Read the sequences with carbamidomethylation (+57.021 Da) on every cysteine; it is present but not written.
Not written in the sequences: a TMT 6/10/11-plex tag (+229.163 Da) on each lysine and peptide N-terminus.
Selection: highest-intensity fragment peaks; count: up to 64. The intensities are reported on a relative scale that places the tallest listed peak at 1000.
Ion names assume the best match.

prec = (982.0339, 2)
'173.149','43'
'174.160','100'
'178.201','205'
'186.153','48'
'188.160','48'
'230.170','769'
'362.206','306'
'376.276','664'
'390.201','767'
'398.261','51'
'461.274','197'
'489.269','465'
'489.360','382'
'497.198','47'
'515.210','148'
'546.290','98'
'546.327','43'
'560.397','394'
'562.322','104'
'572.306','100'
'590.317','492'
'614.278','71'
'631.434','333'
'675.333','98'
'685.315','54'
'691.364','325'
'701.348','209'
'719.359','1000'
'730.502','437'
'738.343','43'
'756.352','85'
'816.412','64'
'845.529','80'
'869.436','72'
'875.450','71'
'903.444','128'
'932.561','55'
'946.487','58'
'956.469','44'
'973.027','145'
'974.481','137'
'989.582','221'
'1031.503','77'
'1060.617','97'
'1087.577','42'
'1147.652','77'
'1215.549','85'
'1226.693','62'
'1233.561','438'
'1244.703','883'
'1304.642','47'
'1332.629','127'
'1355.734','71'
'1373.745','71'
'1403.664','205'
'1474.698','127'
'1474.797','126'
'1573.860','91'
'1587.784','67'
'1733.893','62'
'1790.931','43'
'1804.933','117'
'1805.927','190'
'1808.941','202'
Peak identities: y1 +K (376.276) | y2 +I (489.360) | y3 +A (560.397) | y4 +A (631.434) | y5 +V (730.502) | y6 +D (845.529) | y7 +S (932.561) | y8 +G (989.582) | y9 +A (1060.617) | y10 +S (1147.652) | y11 +P (1244.703) | y12 +E (1373.745) | y13 +T (1474.797) | y14 +V (1573.860) | b1 +C (390.201) | b2 +V (489.269) | b3 +T (590.317) | b4 +E (719.359) | b5 +P (816.412) | b6 +S (903.444) | b7 +A (974.481) | b8 +G (1031.503) | b10 +SD (1233.561) | b11 +V (1332.629) | b12 +A (1403.664) | b13 +A (1474.698) | b14 +I (1587.784) | y11-H2O (1226.693) | y12-H2O (1355.734) | b3-H2O (572.306) | b4-H2O (701.348) | b7-H2O (956.469) | b10-H2O (1215.549) | a1 (362.206) | a2 (461.274) | a3 (562.322) | a4 (691.364) | a6 (875.450) | a7 (946.487) | a11 (1304.642) | precursor-H2O^2 (973.027) | int(PSAGSD) (515.210) | intact tag (230.170)
Suggested sequence: CVTEPSAGSDVAAIK
Conf.: confident
Modifications: only the fixed ones
Elemental formula: C78[13C]8H145N19[15N]2O28S
Precursor mass error: +1.8 ppm
Intensity explained: 86%
Bonds covered: 14 of 14
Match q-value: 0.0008
Protein's organism: Mus musculus
Neutral mass: 1962.053 Da
Residues the ladder does not order: none

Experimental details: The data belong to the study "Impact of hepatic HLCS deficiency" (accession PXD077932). The material is from Mus musculus. The sample: run type: fraction series; material: liver; genotype: Hlcs floxed; time: 24 h fasted; tmt mix: eGFP-injected control and iCre-injected Hlcs liver knockout; fraction: 14. The proteins were cleaved with trypsin. Measured on Orbitrap Fusion Lumos (HCD).